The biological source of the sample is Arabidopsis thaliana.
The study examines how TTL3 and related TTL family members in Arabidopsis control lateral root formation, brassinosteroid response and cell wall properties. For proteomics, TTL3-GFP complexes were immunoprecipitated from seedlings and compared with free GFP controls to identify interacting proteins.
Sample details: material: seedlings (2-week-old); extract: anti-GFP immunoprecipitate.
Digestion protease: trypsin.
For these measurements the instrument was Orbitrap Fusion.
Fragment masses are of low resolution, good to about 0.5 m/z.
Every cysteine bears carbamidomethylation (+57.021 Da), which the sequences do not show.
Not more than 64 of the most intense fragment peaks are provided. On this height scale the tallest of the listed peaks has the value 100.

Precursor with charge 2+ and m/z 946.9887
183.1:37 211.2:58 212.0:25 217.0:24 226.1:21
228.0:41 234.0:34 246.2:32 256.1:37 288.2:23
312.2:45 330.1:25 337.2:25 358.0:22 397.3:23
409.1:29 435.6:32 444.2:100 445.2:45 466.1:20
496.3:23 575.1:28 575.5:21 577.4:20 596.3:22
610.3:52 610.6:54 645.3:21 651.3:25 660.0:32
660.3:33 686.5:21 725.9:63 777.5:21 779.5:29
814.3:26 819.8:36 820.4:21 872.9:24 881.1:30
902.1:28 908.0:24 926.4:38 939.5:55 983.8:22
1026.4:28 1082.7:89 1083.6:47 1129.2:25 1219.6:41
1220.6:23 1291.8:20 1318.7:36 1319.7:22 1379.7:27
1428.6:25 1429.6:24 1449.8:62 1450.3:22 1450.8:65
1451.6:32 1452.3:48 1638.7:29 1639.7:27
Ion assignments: y2-NH3 (217.0), y2 (234.0), b3 (288.2), y4 (444.2), b5-H2O (496.3), y5 (575.5), b11++ (610.6), b6 (651.3), b12++ (660.0), b7 (779.5), b16++ (881.1), b8 (926.4), b10 (1082.7), b10 isotope (1083.6), b11 (1219.6), b11 isotope (1220.6), b12 (1318.7), b12 isotope (1319.7), y12 (1379.7), b13 (1449.8)
Rank 1: ASELLHQFGVHVMPLTN (confident, 99%)
Modified residues: none; Elemental formula: C85H133N23O24S; Explained intensity: 36%; Backbone bonds with an ion: 11 of 16; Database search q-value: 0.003; Source protein: Jacalin-related lectin 33 (JAL33, O04311); Residues the ladder does not order: A1-E3, G9-V10, P14-L15